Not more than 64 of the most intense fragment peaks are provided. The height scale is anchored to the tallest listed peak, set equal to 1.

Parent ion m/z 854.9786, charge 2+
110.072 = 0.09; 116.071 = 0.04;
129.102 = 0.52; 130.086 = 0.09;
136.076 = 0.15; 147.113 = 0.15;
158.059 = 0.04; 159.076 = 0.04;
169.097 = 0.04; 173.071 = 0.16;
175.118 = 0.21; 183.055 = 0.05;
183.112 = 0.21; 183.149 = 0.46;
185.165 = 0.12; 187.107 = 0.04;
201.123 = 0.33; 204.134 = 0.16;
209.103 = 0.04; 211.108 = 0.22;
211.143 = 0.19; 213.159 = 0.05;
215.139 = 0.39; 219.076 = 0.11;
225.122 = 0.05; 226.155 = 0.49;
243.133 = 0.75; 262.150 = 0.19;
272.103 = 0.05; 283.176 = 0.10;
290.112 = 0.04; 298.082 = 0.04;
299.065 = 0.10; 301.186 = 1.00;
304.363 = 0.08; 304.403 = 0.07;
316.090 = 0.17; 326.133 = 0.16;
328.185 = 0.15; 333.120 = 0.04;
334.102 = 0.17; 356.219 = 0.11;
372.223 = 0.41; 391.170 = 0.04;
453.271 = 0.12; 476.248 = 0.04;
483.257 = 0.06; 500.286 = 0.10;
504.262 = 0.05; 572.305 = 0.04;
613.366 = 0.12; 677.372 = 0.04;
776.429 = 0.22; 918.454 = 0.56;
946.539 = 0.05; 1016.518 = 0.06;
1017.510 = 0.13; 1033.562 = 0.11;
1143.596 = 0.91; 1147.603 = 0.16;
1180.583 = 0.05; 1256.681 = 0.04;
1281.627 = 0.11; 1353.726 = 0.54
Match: EIIPIPKPSTEIESR
Confidence: 0.50
Not ruled out: EIIPIPKPSTELESR 0.50
These differ only by I and L, which have the same mass.
Assigned peaks for the leading candidate: 175.12 y1 | 262.15 y2 | 918.45 y8 | 1143.60 y10 | 572.31 y10²⁺ | 1256.68 y11 | 1353.73 y12 | 677.37 y12²⁺ | 243.13 b2 | 356.22 b3 | 453.27 b4 | 225.12 b2-H2O | 215.14 a2

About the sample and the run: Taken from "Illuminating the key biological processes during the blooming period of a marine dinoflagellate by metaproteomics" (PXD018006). Species sampled: Prorocentrum donghaiense. Recorded for this sample: material: cells (field phytoplankton); setting: coastal sea, dinoflagellate bloom area; extract: tryptic peptides, high-pH reversed-phase fraction. The protease here was trypsin. Instrument used: Q Exactive HF. Fragmentation used: HCD.